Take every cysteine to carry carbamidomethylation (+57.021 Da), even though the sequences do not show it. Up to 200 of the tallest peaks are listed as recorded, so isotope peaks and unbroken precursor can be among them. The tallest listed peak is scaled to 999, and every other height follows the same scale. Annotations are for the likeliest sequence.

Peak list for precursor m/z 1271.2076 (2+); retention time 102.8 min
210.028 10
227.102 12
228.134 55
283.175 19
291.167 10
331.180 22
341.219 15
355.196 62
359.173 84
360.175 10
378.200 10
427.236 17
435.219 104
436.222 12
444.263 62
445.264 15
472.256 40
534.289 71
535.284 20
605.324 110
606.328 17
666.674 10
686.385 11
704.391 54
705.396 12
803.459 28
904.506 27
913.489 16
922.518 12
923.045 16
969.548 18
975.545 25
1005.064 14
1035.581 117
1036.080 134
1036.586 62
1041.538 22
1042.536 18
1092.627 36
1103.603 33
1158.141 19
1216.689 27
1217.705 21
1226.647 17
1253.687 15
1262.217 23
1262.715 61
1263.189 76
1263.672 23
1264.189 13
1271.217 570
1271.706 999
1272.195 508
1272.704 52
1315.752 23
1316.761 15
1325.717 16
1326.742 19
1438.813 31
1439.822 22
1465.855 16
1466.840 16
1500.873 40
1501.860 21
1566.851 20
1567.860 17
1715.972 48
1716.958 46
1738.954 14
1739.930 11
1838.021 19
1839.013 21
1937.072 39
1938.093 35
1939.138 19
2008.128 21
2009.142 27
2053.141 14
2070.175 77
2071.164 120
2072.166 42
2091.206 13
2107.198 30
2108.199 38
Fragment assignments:
227.10: internal PE
228.13: b3
291.17: y3
331.18: a4
341.22: internal VLQ
355.20: internal PEK
359.17: b4
360.18: b4 13C
378.20: y4
435.22: y5
436.22: y5 13C
444.26: a5
445.26: a5 13C
472.26: b5
534.29: y6
605.32: y7
606.33: y7 13C
686.39: y8-H2O
704.39: y8
705.40: y8 13C
803.46: y9
904.51: y10
913.49: b9
922.52: y19 2+
975.55: y11
1035.58: y21 2+
1036.08: y21 2+ 13C
1036.59: y21 2+ 13C2
1041.54: b10
1042.54: b10 13C
1103.60: y12
1216.69: y13
1226.65: b12
1262.22: precursor-H2O 2+
1262.72: precursor-H2O 2+ 13C
1315.75: y14
1316.76: y14 13C
1325.72: b13
1438.81: b14
1439.82: b14 13C
1500.87: y16
1566.85: b15
1567.86: b15 13C
1715.97: y18
1738.95: b17
1838.02: b18
1839.01: b18 13C
1937.07: b19
2008.13: b20
2009.14: b20 13C
2053.14: y21-NH3
2070.18: y21
2071.16: y21 13C
2072.17: y21 13C2
2107.20: b21
2108.20: b21 13C
Rank 1: GGIMLPEKSQGKVLQATVVAVGSGSK
Confidence: 99%
Mods: none
Elemental formula: C110H193N31O35S
Error: +0.4 ppm
Source protein: 10 kDa heat shock protein, mitochondrial (HSPE1, P61604)
Location: 29-54
Protein's organism: Homo sapiens

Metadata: Species in the dataset: Homo sapiens and Mus musculus. The peptides result from digestion with trypsin. Run on Q Exactive.